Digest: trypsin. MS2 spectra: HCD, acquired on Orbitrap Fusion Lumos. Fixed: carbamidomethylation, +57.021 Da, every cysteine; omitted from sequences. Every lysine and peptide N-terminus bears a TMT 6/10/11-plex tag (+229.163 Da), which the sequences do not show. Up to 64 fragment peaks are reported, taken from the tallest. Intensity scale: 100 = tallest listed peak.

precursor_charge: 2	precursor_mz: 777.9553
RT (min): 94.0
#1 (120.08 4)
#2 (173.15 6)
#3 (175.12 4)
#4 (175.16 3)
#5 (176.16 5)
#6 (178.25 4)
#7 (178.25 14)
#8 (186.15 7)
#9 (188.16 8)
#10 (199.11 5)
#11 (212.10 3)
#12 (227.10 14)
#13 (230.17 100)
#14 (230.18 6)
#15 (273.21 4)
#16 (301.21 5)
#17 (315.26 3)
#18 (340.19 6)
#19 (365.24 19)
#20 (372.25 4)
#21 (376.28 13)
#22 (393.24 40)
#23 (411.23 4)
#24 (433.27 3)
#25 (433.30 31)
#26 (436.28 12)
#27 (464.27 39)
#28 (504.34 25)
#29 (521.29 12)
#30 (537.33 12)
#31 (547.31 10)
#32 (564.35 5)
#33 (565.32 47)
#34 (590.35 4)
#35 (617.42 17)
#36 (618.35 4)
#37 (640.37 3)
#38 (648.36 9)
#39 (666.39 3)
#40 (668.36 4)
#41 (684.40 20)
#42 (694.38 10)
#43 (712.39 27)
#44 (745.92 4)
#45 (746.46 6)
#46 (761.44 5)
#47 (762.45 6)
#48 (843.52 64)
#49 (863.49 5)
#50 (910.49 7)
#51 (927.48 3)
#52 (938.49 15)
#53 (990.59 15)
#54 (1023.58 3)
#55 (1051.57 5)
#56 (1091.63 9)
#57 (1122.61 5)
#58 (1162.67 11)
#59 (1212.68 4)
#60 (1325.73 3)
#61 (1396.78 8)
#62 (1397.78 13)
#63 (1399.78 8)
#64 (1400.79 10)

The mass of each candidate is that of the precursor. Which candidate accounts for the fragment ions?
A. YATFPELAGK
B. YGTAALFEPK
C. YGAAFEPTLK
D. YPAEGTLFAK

A (YATFPELAGK). The matched b and y ions number 16 for A, 3 for B, 4 for C and 4 for D.

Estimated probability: 99%
Ions assigned:
230.17	cleaved tag
843.52	y6
565.32	b3
393.24	b1
464.27	b2
433.30	y2
712.39	b4
504.34	y3
684.40	a4
365.24	a1
617.42	y4
938.49	b6
990.59	y7
227.10	int. PE
376.28	y1
436.28	a2
537.33	a3
1162.67	y9
547.31	b3-H2O
694.38	b4-H2O
1091.63	y8
910.49	a6
340.19	int. PEL
746.46	y5
199.11	int. PE-CO
1122.61	b8
1051.57	b7
120.08	imm F
411.23	int. PELA
1023.58	a7